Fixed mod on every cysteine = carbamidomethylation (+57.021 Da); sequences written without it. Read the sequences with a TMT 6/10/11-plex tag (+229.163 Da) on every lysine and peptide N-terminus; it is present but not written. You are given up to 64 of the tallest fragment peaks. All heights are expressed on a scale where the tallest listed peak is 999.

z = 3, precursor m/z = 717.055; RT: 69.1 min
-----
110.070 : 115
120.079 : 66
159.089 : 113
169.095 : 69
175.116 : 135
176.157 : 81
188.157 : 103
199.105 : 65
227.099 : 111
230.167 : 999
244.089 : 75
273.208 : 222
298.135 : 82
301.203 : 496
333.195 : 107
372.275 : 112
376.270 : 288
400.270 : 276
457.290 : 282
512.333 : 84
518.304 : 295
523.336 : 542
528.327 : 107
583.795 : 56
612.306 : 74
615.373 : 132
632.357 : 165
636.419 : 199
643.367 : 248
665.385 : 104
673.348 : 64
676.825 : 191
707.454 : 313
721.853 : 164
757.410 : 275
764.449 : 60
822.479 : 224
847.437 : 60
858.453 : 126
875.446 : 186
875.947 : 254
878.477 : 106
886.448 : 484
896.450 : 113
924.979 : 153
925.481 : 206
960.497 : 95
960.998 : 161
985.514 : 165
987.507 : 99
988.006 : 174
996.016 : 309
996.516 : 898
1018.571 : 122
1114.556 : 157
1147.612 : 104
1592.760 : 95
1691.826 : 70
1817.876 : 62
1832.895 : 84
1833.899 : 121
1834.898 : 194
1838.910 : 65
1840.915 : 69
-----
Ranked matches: {"AVGWNEVEGRDAIFK": "99%"}
Modifications: only the fixed ones | Calculated monoisotopic mass: 2148.1733 Da | Intensity explained: 63% | Bond coverage: 13 of 14 | Neutral mass: 2148.143 Da
Annotation: 376.270 -> y1 | 523.336 -> y2 | 636.419 -> y3 | 707.454 -> y4 | 822.479 -> y5 | 518.304 -> y7^2 | 632.357 -> y9^2 | 875.446 -> y13^2 | 924.979 -> y14^2 | 301.203 -> b1 | 400.270 -> b2 | 457.290 -> b3 | 643.367 -> b4 | 757.410 -> b5 | 886.448 -> b6 | 985.514 -> b7 | 1114.556 -> b8 | 721.853 -> b11^2 | 1018.571 -> y7-17 | 1147.612 -> y8-17 | 273.208 -> a1 | 372.275 -> a2 | 615.373 -> a4 | 858.453 -> a6 | 244.089 -> internal-NE | 120.079 -> immonium F | 159.089 -> immonium W | 230.167 -> intact tag | 875.947 -> y13^2+i | 925.481 -> y14^2+i

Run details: The sample was sourced from Mus musculus. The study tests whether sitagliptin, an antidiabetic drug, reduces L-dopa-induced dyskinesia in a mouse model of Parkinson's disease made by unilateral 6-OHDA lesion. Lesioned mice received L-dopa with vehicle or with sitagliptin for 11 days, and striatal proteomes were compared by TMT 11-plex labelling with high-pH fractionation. Conditions of this sample: run type: fraction series; material: striatum; mixed conditions: vehicle + L-dopa and sitagliptin + L-dopa; fraction: fraction 01. Protease for the digest: trypsin. Mass spectrometer: Orbitrap Exploris 240. Fragmentation method: HCD.